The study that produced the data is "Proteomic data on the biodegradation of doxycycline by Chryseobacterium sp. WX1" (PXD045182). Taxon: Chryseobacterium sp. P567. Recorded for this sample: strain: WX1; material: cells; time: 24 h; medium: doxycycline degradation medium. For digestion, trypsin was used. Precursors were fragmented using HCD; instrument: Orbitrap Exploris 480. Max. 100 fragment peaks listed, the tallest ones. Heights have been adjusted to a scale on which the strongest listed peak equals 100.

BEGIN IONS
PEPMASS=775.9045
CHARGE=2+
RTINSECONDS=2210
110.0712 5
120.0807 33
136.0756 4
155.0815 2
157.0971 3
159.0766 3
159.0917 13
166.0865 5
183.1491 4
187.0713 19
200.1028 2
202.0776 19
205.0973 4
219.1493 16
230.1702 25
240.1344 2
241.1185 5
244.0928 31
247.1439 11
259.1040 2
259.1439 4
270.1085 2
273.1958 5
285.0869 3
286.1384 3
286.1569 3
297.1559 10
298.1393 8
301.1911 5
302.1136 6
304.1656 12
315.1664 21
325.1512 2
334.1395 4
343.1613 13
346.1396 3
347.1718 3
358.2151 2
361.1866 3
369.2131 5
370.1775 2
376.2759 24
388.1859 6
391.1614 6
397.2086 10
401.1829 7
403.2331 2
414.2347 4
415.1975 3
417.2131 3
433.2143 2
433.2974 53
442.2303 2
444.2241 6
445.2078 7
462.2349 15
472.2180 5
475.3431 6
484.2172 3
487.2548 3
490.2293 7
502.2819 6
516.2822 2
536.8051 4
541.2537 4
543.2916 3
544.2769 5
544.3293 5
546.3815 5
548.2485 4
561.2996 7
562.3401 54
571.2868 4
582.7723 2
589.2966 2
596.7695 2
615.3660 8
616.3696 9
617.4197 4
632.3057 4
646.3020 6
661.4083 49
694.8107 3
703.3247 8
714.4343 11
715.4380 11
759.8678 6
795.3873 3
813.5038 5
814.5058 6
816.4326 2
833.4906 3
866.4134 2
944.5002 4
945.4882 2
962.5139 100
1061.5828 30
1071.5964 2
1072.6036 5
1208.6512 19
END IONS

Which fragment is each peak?
Imm-F at 120.0807, internal-GV at 157.0971, a2 at 159.0766, Imm-W at 159.0917, b2 at 187.0713, internal-VF-CO at 219.1493, cleaved tag at 230.1702, b3 at 244.0928, internal-VF at 247.1439, internal-EGV at 286.1384, internal-VW at 286.1569, internal-WD at 302.1136, internal-GVF at 304.1656, a4 at 315.1664, b4-H2O at 325.1512, b4 at 343.1613, y1 at 376.2759, internal-VWD at 401.1829, internal-GVFV at 403.2331, y2 at 433.2974, a5 at 462.2349, b5-H2O at 472.2180, b5 at 490.2293, y3-H2O at 544.3293, internal-FVWD at 548.2485, a6 at 561.2996, y3 at 562.3401, b6-H2O at 571.2868, b6 at 589.2966, y4 at 661.4083, y6-H2O at 944.5002, y6-NH3 at 945.4882, y6 at 962.5139, y7 at 1061.5828, y8 at 1208.6512

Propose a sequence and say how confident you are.
GEGVFVWDVEGK[TMT6plex] [confident]

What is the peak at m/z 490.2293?
At m/z 490.2293: b5, corresponding to the first 5 residues (GEGVF), charge 1+.

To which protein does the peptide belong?
ornithine aminotransferase (rocD, A0AAD0YWK2, Chryseobacterium indologenes), residues 35 to 46 (not unique: other genes encoding it, 2).